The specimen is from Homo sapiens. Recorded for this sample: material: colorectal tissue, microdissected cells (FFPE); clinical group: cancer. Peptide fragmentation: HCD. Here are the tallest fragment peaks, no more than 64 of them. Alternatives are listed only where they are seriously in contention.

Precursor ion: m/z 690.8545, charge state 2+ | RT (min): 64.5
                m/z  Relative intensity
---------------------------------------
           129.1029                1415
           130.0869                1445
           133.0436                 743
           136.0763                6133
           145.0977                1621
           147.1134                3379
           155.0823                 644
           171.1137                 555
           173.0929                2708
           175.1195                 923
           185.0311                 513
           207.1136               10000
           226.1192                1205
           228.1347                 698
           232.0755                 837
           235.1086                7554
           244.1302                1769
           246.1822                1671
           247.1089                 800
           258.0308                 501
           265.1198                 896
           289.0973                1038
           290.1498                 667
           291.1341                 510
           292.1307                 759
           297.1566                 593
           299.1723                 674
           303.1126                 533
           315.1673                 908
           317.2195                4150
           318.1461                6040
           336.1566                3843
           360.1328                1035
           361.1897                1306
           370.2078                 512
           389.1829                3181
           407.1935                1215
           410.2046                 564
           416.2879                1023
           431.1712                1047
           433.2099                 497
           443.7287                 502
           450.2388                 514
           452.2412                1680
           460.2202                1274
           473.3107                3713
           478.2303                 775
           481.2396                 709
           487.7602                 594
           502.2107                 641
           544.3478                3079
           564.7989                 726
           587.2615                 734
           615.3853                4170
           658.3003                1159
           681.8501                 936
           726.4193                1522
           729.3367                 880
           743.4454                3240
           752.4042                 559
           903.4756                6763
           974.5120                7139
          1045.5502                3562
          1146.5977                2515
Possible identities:
1. AYTAAC(cam)QAAGVAVK [0.99]
Modified residues: carbamidomethylation on C6
Calculated monoisotopic mass: 1379.6867 Da
Precursor mass error: +5.6 ppm
Bonds covered: 12 of 13
Protein: IgGFc-binding protein (FCGBP, Q9Y6R7)
Location: 5096-5109
Taxon: Homo sapiens
Stretches of unproven order: A1-Y2
Explained peaks: 129.1029 [y1-H2O+], 130.0869 [y1-NH3+], 133.0436 [Imm-C(cam)], 136.0763 [Imm-Y], 145.0977 [internal-TA-CO], 147.1134 [y1+], 155.0823 [internal-TA-H2O], 171.1137 [internal-VA], 173.0929 [internal-TA], 207.1136 [a2+], 226.1192 [internal-TAA-H2O], 228.1347 [internal-AGV], 232.0755 [internal-AC(cam)], 235.1086 [b2+], 244.1302 [internal-TAA], 246.1822 [y2+], 247.1089 [internal-YT-H2O], 265.1198 [internal-YT], 289.0973 [internal-C(cam)Q], 299.1723 [internal-AAGV], 303.1126 [internal-AAC(cam)], 317.2195 [y3+], 318.1461 [b3-H2O+], 336.1566 [b3+], 360.1328 [internal-AC(cam)Q], 389.1829 [b4-H2O+], 407.1935 [b4+], 416.2879 [y4+], 431.1712 [internal-AAC(cam)Q], 443.7287 [y9-NH3++], 450.2388 [a5+], 452.2412 [y9++], 460.2202 [b5-H2O+], 473.3107 [y5+], 478.2303 [b5+], 487.7602 [y10++], 544.3478 [y6+], 564.7989 [y12-H2O++], 615.3853 [y7+], 681.8501 [precursor-H2O++], 726.4193 [y8-NH3+], 743.4454 [y8+], 903.4756 [y9+], 974.5120 [y10+], 1045.5502 [y11+], 1146.5977 [y12+]